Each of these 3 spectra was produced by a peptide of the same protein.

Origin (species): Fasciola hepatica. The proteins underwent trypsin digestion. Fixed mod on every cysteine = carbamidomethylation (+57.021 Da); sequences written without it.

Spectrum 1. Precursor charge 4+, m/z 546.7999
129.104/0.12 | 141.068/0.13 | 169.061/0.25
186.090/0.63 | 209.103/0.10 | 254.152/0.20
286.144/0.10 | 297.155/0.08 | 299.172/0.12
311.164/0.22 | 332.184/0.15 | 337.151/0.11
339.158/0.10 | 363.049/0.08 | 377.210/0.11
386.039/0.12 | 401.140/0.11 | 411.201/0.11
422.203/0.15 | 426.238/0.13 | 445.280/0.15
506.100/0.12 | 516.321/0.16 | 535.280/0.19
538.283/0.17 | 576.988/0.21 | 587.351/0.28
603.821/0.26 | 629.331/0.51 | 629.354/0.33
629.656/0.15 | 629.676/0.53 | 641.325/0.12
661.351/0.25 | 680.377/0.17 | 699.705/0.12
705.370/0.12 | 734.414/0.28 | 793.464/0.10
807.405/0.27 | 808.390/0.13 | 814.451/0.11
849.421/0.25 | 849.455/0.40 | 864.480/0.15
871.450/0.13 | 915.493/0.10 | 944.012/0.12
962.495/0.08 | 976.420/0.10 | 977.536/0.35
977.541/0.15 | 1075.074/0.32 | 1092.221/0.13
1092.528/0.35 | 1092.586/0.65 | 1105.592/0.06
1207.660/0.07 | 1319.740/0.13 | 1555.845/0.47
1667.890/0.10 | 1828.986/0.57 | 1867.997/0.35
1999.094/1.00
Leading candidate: ANLGTTAHVLTQKDFAALGQK (confidence 99%)
Assigned peaks: y1-H2O 129.104 | b2-NH3 169.061 | b2 186.090 | internal AH 209.103 | b3 299.172 | internal TTAH 411.201 | y4 445.280 | y5 516.321 | y6 587.351 | y11++ 603.821 | b7 629.331 | y18+++ 629.354 | y7 734.414 | y8 849.455 | y16++ 864.480 | y9 977.541 | y10 1105.592 | b12 1207.660 | y12 1319.740 | y14 1555.845 | y17 1828.986 | y18-H2O 1867.997 | y19 1999.094

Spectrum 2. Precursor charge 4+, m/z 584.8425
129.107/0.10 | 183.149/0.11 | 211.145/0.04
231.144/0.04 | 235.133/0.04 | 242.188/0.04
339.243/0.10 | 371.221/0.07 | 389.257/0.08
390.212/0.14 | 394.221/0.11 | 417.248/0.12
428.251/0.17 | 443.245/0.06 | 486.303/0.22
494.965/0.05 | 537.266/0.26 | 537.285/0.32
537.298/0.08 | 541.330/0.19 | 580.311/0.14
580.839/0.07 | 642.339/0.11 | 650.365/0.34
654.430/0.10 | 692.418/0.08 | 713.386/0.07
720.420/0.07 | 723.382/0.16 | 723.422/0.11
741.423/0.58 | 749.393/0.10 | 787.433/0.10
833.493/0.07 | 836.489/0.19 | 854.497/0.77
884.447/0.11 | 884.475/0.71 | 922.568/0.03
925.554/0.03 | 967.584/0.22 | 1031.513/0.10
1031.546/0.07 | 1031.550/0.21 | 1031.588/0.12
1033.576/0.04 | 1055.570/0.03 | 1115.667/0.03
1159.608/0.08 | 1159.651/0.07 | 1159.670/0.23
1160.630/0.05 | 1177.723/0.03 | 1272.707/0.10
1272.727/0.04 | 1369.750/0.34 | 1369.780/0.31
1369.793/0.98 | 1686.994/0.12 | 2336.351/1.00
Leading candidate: EALKEAVILPIKFPHLFTGGR (confidence 99%)
Assigned peaks: internal LP-CO 183.149 | internal LP 211.145 | internal LK 242.188 | internal PIK 339.243 | internal IKF 389.257 | y4 390.212 | y7++ 394.221 | internal KEAV 428.251 | y13+++ 494.965 | y5 537.285 | y10++ 580.311 | b11-NH3++ 580.839 | b6 642.339 | y6 650.365 | internal PIKFPH 720.420 | b7 741.423 | y7 787.433 | b8-H2O 836.489 | b8 854.497 | y8 884.475 | b9 967.584 | y9 1031.546 | y10 1159.651 | b11 1177.723 | y11 1272.727 | y12 1369.780 | b15 1686.994 | parent 2336.351

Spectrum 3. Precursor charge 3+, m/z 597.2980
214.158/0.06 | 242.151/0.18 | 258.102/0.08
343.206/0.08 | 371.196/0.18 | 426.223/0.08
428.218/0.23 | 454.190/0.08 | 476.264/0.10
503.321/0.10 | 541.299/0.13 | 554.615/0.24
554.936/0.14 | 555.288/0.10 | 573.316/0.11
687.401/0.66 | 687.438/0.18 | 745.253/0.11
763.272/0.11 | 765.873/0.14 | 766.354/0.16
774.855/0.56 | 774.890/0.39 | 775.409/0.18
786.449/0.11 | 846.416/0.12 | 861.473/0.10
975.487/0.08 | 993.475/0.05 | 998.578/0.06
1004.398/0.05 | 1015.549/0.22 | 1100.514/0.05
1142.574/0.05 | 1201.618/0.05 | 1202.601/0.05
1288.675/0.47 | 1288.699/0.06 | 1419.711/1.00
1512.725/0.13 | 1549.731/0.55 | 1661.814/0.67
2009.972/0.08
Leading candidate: GAIEMSWNDVPSDKLK (confidence 99%)
Assigned peaks: a3 214.158 | b3 242.151 | b4 371.196 | internal PSDK 428.218 | y4 503.321 | internal PSDKL 541.299 | y14+++ 554.615 | y5-NH3 573.316 | y6 687.401 | y13-H2O++ 765.873 | y13-NH3++ 766.354 | y13++ 774.890 | b9 1004.398 | y9 1015.549 | y10 1201.618 | y11 1288.675 | y12 1419.711 | y14 1661.814

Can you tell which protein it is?
Vacuolar protein-sorting-associated protein 4 (D915_001141, A0A4E0RIW6).

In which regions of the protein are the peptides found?
EALKEAVILPIKFPHLFTGGR (145-165), ANLGTTAHVLTQKDFAALGQK (313-333), GAIEMSWNDVPSDKLK (391-406).

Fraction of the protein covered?
58 of 446 residues, which is 13%.